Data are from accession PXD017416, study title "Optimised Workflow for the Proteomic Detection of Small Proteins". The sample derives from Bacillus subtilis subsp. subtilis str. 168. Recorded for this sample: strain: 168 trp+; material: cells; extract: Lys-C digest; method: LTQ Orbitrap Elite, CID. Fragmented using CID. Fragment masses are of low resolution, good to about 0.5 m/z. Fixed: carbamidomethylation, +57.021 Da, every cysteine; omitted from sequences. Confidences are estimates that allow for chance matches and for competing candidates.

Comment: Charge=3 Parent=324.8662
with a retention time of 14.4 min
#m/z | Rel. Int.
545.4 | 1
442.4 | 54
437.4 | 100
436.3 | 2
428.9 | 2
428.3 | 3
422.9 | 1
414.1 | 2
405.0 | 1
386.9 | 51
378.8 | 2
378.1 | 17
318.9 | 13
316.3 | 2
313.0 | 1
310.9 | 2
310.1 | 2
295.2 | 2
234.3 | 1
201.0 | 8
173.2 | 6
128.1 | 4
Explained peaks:
* 173.2 = a2+
* 201.0 = b2+
* 318.9 = prec-H2O+++
* 378.1 = y6-H2O++ or y6-NH3++
* 386.9 = y6++
* 428.3 = b4+
* 437.4 = y7++
* 545.4 = y4+
Putative IDs:
- VTQVLREK [firm, 99%]
Explained intensity: 72%
Bond coverage: 3 of 7
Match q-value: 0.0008
Source protein: Aconitate hydratase A (citB, P09339)
Residues: 278-285
Organism: Bacillus subtilis
Measured neutral mass: 971.577 Da
Residues the ladder does not order: Q3-V4, L5-K8